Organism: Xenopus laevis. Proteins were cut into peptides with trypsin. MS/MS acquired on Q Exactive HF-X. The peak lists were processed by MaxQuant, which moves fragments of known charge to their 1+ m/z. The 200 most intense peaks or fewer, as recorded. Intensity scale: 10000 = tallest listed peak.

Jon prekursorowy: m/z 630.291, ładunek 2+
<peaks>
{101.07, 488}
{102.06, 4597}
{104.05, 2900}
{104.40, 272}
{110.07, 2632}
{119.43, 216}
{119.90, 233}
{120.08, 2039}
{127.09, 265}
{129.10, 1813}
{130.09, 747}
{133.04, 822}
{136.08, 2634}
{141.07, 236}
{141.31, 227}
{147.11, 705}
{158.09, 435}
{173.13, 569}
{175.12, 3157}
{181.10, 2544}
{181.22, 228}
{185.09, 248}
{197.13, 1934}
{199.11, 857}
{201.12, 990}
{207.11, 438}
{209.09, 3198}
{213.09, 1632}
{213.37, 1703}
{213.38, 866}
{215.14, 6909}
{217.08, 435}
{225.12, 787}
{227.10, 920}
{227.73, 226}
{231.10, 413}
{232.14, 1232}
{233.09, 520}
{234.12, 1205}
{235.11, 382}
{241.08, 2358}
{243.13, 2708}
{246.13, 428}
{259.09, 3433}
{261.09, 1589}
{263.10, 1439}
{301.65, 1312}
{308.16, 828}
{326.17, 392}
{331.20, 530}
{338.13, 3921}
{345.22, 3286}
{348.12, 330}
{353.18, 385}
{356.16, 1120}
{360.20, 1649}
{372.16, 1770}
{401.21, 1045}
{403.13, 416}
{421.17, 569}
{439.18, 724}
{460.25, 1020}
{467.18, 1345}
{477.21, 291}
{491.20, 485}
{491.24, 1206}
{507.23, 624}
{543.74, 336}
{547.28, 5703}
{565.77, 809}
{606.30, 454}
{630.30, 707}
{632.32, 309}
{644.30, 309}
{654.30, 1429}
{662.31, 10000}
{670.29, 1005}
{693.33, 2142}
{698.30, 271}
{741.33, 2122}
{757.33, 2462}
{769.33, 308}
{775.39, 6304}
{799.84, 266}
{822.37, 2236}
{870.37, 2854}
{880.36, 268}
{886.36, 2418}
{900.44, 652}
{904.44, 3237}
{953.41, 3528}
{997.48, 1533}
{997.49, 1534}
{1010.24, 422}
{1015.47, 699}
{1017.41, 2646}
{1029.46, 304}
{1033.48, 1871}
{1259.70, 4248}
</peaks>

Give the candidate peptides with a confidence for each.
EPEELDSDGLR
Probability correct: 99%

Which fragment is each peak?
175.12,y1
345.22,y3
460.25,y4
547.28,y5
662.31,y6
775.39,y7
904.44,y8
1033.48,y9
565.77,y10 2+
227.10,b2
158.09,y1-NH3
644.30,y6-H2O
1015.47,y9-H2O
209.09,b2-H2O
338.13,b3-H2O
467.18,b4-H2O
102.06,a1
199.11,a2

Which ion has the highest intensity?
It is y6 at m/z 662.31: the last 6 residues (DSDGLR), charge 1+.